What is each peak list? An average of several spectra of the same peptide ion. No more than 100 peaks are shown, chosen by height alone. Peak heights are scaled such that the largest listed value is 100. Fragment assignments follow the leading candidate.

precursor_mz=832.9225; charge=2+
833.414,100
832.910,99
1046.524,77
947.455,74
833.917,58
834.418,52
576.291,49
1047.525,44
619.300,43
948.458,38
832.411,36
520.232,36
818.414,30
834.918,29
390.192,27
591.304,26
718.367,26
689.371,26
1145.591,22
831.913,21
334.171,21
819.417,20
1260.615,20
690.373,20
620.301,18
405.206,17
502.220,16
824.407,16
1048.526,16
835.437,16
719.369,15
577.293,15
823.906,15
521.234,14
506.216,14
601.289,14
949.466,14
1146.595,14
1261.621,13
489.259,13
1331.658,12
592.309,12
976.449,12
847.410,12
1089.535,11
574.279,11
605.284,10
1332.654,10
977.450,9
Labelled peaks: b3 (334.171), y4 (390.192), b4 (405.206), y5 (489.259), b5-H2O (502.220), b5 (520.232), b5 13C (521.234), y6 (576.291), y6 13C (577.293), a6 (591.304), a6 13C (592.309), b6-H2O (601.289), b6 (619.300), b6 13C (620.301), y7 (689.371), a7 (690.373), b7 (718.367), b7 13C (719.369), y8 (818.414), a8 (819.417), parent-H2O²⁺ (823.906), parent-H2O²⁺ 13C (824.407), parent²⁺ (832.910), parent²⁺ 13C (833.414), parent²⁺ 13C2 (833.917), parent²⁺ 13C3 (834.418), b8 (847.410), y9 (947.455), a9 (948.458), a9 13C (949.466), b9 (976.449), b9 13C (977.450), y10 (1046.524), y10 13C (1047.525), y10 13C2 (1048.526), b10 (1089.535), y11 (1145.591), y11 13C (1146.595), y12 (1260.615), y12 13C (1261.621), y13 (1331.658), y13 13C (1332.654)
Leading candidate: LGYADVVEEISVGEGK
Conf.: almost certain
Formula: C73H117N17O27; Bonds covered: 10 of 15; Residues whose order the peaks leave open: L1-Y3, G13-K16

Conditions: The sample was prepared from Zea mays. Precursors were fragmented using CID.